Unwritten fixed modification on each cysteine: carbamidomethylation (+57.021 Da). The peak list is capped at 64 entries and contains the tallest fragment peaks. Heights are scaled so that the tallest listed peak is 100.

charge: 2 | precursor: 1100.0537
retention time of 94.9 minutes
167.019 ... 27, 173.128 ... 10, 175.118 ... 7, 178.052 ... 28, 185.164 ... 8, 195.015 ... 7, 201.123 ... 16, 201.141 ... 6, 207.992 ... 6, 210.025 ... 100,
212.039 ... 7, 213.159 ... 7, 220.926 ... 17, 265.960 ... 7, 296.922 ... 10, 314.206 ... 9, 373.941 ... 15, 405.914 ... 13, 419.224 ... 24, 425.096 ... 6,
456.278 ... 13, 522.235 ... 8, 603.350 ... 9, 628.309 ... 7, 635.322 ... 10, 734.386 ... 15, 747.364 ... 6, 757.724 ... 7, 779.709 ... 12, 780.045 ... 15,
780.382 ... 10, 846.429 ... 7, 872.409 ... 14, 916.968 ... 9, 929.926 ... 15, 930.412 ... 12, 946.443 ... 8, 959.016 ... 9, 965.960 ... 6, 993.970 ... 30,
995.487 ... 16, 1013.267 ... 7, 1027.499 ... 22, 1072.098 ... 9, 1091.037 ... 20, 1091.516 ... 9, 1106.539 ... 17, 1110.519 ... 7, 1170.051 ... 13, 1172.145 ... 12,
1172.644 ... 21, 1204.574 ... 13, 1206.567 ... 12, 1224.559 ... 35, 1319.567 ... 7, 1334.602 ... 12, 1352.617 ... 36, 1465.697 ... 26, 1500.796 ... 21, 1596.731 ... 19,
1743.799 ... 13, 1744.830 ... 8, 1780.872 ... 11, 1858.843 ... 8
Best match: VIKDFMIQGGDFTRGDGTGGK (confidence 90%)
Modifications: none | Molecular formula: C95H151N27O31S | Monoisotopic mass: 2198.0790 Da | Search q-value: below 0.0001 | Observed mass: 2198.093 Da | Residues the ladder does not order: V1-I2, F12-T13, R14-D16, G17-K21
Marked peaks: 185.164 = a2, 213.159 = b2, 419.224 = y5, 456.278 = b4, 522.235 = internal KDFM, 603.350 = b5, 734.386 = b6, 747.364 = y8, 872.409 = y17²⁺, 929.926 = y18²⁺, 993.970 = y19²⁺, 995.487 = y10, 1091.037 = p-H2O²⁺, 1091.516 = p-NH3²⁺, 1110.519 = y11, 1206.567 = y13-H2O, 1224.559 = y13, 1334.602 = y14-H2O, 1352.617 = y14, 1465.697 = y15, 1596.731 = y16, 1743.799 = y17, 1780.872 = b16, 1858.843 = y18

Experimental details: Species listed for the study: Homo sapiens and Mus musculus. Enzymatic digestion was performed using trypsin. The measurements were made on Q Exactive.